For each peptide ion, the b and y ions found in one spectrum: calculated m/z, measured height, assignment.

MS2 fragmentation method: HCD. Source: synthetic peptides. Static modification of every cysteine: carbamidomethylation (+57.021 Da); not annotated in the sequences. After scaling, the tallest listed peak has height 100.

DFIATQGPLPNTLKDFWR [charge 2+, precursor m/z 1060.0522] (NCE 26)
175.119	26	y1
263.103	50	b2
361.198	15	y2
376.187	69	b3
447.224	44	b4
508.267	52	y3
548.271	31	b5
588.812	8	y9++
623.294	31	y4
676.330	17	b6
693.880	12	y11++
722.391	37	y12++
733.352	37	b7
751.389	20	y5
786.420	25	y13++
836.944	64	y14++
864.473	16	y6
872.462	64	y15++
929.005	34	y16++
943.488	19	b9
965.520	9	y7
1002.539	51	y17++
1176.616	100	y9
1386.753	59	y11
1443.774	79	y12
1571.833	17	y13
1611.838	10	b15
1672.881	8	y14

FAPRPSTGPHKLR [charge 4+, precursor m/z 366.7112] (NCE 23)
175.119	1	y1
185.124	1	y4+++
208.653	1	y3++
219.113	5	b2
236.637	1	b4++
277.182	1	y4++
288.203	1	y2
325.708	1	y5++
331.526	1	y9+++
354.219	1	y6++
383.560	1	y10+++
404.743	1	y7++
415.911	100	y11+++
439.590	22	y12+++
448.259	1	y8++
496.785	1	y9++
553.357	1	y4
650.410	1	y5
707.431	1	y6

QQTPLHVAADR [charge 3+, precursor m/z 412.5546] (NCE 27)
175.119	25	y1
181.095	1	y3++
257.124	4	b2
266.148	2	y5++
290.146	3	y2
334.677	88	y6++
353.188	3	b6++
361.183	21	y3
391.219	23	y7++
432.220	100	y4
439.746	93	y8++
490.270	48	y9++
531.289	92	y5
568.309	2	b5
668.347	36	y6
705.368	1	b6
781.432	8	y7
878.484	5	y8

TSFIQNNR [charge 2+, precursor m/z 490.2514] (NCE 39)
175.119	38	y1
189.087	19	b2
403.205	25	y3
531.263	100	y4
644.347	77	y5
791.416	51	y6
878.448	13	y7